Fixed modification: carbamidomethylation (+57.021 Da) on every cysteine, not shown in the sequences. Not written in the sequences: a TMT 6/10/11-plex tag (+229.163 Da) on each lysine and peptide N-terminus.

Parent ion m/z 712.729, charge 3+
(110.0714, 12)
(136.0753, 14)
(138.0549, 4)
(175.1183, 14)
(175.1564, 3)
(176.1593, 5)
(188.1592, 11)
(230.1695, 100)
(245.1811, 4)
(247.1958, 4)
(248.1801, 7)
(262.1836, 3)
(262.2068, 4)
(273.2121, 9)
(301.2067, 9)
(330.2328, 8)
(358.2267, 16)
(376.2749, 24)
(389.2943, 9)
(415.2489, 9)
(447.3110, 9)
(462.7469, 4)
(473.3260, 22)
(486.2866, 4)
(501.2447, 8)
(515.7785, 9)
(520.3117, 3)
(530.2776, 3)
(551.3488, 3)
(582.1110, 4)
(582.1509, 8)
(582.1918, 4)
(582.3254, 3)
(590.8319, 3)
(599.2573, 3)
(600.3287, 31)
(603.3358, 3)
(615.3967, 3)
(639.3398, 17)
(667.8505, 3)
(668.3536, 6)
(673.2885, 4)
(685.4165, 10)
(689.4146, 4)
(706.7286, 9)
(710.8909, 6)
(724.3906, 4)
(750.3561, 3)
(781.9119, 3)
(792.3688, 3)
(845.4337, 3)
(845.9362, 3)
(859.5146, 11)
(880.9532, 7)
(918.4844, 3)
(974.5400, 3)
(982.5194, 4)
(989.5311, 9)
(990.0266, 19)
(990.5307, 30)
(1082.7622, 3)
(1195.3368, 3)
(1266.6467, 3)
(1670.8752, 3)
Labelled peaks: y1 +K at 376.2749; y2 +A at 447.3110; y4 +NQ at 689.4146; y6 +GL at 859.5146; y7 +D at 974.5400; y13^2 at 918.4844; b1 +A at 301.2067; b2 +N at 415.2489; b8^2 at 639.3398; b9^2 +G at 667.8505; b10^2 +L at 724.3906; b12^2 +NQ at 845.4337; b13^2 +A at 880.9532; a1 at 273.2121; parent-18^3 at 706.7286; intact tag at 230.1695; b12^2 iso1 at 845.9362
Sequences that fit:
1) ANSESSKDGLNQAK: 0.99
Modified residues: only the fixed ones
Formula: C81[13C]12H157N22[15N]3O31
Monoisotopic mass: 2135.1791 Da
Bond coverage: 8 of 13
Organism: Mus musculus
Neutral mass: 2135.165 Da
Residues whose order the peaks leave open: S3-K7, N11-Q12

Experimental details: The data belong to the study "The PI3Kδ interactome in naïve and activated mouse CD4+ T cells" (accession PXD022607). Organism(s): Mus musculus. The sample: material: CD4+ T cell blasts; extract: streptavidin affinity purification; mixed: p110δ-AviTag vs control pull-down, unstimulated vs TCR-stimulated. The protease used was trypsin. Spectra were acquired by HCD fragmentation; the instrument was Q Exactive Plus.